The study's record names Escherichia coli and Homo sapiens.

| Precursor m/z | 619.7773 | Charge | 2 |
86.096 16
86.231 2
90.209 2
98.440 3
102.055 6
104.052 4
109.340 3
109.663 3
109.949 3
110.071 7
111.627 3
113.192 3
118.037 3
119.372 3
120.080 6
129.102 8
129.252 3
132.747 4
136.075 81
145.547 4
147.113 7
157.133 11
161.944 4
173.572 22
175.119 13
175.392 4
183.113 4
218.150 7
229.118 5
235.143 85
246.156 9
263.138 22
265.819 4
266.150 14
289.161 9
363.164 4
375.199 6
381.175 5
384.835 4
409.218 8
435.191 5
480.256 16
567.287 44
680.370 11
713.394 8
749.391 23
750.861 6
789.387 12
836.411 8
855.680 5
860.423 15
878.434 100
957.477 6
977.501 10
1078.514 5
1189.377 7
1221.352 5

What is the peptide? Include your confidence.
YVES(ph)LSAYAR
Confidence: confident
Other candidates: none close

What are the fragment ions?
mz,ion
86.096,imm L/I
102.055,imm E
136.075,imm Y
175.119,y1
229.118,int(VE)
235.143,a2
246.156,y2
263.138,b2
375.199,y7-H3PO4(2+)
409.218,y3
480.256,y4
567.287,y5
680.370,y6
749.391,y7-H3PO4
878.434,y8-H3PO4
977.501,y9-H3PO4